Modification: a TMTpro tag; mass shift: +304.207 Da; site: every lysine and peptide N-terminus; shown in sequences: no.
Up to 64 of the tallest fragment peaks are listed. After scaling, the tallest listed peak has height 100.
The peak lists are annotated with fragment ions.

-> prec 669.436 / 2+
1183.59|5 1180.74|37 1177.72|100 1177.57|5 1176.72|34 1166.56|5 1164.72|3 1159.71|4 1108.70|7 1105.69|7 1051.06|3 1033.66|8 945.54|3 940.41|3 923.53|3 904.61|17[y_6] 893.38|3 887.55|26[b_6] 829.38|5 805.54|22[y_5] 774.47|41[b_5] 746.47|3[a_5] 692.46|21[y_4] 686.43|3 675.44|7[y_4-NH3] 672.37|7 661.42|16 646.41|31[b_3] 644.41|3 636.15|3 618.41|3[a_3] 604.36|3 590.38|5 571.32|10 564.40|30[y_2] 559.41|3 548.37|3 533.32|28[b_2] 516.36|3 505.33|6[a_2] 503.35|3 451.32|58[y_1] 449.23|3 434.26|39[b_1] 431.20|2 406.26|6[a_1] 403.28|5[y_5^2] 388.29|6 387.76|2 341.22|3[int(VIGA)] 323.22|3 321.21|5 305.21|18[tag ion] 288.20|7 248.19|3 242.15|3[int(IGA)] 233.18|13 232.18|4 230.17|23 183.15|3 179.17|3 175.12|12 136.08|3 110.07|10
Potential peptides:
#1 EVIGALK (confidence 40%)
#2 EVLGALK (confidence 40%)
Observed mass: 1336.857 Da

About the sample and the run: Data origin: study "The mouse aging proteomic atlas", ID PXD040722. Source species: Mus musculus. Sample details: strain: C57BL/6J; genotype: wild type; mixed in run: ages 6, 15, 24 and 30 months. Digestion was done with trypsin. Measurements were performed with Orbitrap Fusion Lumos as the instrument.